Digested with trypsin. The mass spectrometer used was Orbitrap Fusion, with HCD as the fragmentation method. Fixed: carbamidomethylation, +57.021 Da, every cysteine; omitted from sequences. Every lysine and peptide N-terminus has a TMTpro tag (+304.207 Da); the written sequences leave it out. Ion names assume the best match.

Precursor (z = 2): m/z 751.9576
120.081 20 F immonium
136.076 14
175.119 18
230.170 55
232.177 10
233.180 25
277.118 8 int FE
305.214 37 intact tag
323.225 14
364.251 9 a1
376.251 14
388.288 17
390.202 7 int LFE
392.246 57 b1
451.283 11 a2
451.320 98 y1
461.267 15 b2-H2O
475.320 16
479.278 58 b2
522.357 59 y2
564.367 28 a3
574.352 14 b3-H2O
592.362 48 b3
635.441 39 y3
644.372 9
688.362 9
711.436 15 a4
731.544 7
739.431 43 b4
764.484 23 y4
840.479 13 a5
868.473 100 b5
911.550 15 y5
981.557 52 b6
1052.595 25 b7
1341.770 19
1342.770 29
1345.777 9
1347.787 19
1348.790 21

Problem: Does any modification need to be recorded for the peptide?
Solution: No, none.

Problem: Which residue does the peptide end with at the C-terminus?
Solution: K, that is, lysine.

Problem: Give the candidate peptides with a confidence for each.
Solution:
1. SSLFELAK (confident)

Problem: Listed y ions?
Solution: y1, y2, y3, y4 and y5.

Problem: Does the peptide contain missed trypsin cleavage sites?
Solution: No missed cleavages.